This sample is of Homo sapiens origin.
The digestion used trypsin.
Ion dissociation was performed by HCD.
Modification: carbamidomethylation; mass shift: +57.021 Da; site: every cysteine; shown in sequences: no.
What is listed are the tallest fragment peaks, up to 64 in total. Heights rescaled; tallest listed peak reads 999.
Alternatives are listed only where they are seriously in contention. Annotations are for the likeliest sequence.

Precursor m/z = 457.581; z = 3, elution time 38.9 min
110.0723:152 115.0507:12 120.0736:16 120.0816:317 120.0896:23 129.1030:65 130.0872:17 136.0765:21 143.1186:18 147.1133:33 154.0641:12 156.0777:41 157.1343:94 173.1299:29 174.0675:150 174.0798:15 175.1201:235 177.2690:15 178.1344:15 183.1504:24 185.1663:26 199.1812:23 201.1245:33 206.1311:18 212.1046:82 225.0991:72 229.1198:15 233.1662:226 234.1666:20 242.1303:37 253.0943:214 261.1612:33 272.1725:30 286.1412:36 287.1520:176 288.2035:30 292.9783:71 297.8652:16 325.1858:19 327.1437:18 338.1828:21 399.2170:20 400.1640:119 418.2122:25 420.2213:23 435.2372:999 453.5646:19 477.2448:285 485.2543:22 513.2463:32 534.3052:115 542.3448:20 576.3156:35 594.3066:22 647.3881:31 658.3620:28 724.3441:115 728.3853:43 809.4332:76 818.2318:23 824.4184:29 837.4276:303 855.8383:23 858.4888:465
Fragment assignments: {"175.1201": "y1 +R", "338.1828": "y2 +Y", "435.2372": "y3 +P", "534.3052": "y4 +V", "647.3881": "y5 +I", "858.4888": "y7 +PN", "261.1612": "b2 +LF", "513.2463": "b4 +N(deam)H", "724.3441": "b6 +PN", "837.4276": "b7 +I", "418.2122": "y3-NH3", "233.1662": "a2", "485.2543": "a4", "809.4332": "a7", "212.1046": "PN internal", "225.0991": "N(deam)H-CO internal", "253.0943": "N(deam)H internal", "325.1858": "PNI internal", "400.1640": "FN(deam)H internal", "110.0723": "H immonium", "120.0816": "F immonium", "136.0765": "Y immonium"}
Peptide: LFN(deam)HPNIVPYR
Confidence in the match: 99%
Modifications: deamidation on N3 | Formula: C65H95N17O16 | Calculated mass: 1369.7143 Da | Matched intensity: 69% | Bond coverage: 7 of 10 | From protein: STE20-related kinase adapter protein alpha (STRADA, Q7RTN6) | Residues: 124-134 | Order taken from the database: L1-F2, N3-H4, P5-N6